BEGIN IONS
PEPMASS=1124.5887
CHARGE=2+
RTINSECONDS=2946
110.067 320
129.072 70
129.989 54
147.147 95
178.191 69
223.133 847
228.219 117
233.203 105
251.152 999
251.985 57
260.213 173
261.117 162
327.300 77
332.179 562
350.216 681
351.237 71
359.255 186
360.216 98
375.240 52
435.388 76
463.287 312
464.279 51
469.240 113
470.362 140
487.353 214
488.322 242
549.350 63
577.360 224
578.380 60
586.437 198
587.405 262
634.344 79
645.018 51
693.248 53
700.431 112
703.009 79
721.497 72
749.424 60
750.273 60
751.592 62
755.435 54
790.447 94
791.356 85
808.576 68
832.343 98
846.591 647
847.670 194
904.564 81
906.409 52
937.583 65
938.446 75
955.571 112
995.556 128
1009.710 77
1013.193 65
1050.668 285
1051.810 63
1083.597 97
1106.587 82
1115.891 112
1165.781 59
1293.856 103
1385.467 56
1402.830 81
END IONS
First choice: HIVINGSSFGADGFPYVQVLK [60%]
What each peak is: 251.152 -> b2; 350.216 -> b3

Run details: Sample details: run type: standard. Peptides were fragmented with HCD. The sample consists of synthetic peptides.